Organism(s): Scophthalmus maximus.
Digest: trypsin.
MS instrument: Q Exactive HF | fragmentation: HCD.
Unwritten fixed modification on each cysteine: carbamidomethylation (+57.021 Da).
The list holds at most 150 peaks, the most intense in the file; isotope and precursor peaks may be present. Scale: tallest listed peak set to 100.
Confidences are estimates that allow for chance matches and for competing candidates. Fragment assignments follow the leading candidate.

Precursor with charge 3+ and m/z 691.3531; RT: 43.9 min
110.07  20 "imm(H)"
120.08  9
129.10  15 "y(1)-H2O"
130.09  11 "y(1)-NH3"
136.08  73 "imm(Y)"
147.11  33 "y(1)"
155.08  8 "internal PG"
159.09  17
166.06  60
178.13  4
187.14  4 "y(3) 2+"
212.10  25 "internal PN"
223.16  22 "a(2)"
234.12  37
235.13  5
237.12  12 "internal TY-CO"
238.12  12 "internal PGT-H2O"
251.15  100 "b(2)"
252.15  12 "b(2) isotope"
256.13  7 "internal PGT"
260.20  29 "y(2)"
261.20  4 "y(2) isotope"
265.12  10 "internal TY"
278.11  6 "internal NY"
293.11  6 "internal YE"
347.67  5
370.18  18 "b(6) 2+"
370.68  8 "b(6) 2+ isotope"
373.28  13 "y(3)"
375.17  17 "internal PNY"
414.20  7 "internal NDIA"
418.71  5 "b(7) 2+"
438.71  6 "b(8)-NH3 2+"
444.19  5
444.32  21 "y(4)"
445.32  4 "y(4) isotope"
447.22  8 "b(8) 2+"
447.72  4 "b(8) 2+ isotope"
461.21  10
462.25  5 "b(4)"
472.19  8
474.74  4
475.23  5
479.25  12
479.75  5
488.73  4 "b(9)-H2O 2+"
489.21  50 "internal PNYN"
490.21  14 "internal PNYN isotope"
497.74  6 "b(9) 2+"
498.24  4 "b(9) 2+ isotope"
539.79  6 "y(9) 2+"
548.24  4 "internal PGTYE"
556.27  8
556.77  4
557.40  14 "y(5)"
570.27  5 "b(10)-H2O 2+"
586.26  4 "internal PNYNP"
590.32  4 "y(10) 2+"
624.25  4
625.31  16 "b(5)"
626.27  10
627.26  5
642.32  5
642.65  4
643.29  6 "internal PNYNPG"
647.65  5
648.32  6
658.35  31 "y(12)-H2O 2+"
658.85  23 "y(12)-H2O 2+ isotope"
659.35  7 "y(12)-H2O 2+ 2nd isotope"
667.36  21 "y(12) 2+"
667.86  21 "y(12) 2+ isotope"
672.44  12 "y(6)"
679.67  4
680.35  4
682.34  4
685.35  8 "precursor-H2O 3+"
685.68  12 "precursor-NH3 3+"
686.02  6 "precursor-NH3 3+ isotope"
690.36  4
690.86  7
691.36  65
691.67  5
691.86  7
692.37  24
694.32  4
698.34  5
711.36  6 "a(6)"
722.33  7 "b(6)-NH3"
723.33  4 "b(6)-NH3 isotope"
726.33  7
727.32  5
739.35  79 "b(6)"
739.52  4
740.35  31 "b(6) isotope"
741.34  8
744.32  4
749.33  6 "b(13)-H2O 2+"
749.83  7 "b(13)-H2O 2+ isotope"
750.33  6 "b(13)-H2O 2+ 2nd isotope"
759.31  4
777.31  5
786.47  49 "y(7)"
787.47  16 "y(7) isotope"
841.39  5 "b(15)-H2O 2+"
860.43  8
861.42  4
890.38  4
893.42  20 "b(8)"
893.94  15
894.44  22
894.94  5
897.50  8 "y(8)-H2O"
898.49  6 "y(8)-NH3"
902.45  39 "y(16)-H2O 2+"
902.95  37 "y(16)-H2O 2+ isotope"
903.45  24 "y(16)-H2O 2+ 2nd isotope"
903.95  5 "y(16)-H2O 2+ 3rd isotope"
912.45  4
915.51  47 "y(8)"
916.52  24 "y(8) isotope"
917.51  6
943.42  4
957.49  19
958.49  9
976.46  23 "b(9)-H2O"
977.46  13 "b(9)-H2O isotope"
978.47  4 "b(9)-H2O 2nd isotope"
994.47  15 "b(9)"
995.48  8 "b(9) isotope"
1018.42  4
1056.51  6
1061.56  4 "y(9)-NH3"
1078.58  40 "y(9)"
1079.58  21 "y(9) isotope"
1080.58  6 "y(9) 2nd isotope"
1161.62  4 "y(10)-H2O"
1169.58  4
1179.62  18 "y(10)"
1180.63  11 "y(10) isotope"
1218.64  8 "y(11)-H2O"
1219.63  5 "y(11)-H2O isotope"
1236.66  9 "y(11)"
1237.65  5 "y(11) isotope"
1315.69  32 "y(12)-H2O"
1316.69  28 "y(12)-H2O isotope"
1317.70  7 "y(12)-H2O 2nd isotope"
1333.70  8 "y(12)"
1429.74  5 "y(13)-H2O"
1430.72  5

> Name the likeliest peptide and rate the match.
IHPNYNPGTYENDIALLK (almost certain)